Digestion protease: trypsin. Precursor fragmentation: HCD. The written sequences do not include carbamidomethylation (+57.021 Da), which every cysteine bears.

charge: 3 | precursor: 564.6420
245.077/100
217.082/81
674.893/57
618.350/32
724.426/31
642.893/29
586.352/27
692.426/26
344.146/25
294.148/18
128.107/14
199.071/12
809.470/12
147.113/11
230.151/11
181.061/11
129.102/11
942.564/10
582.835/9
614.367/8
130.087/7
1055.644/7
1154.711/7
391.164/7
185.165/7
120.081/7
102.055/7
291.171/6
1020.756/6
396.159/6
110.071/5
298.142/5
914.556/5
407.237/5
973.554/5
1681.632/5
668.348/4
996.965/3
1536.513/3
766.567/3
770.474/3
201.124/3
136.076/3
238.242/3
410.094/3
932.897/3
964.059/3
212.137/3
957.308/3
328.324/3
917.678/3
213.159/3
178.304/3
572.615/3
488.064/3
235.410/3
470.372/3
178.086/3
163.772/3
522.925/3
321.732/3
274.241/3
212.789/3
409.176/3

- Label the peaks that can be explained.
  147.11 y1 +K; 294.15 y2 +M[+15.9949]; 407.24 y3 +L; 668.35 y5 +NF; 582.84 y9^2; 618.35 y10^2 +A; 674.89 y11^2 +L; 724.43 y12^2 +V; 245.08 b2 +DE; 344.15 b3 +V; 129.10 y1-18; 130.09 y1-17; 230.15 y2-64; 586.35 y10-64^2; 642.89 y11-64^2; 692.43 y12-64^2; 217.08 a2; 185.17 internal VL-28; 213.16 internal VL; 102.06 E immonium; 120.08 F immonium

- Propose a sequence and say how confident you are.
  DEVLANRLLNFLM[+15.9949]K
Chance of being right: 99%

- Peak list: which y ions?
  y1, y2, y3, y5, y9, y10, y11 and y12.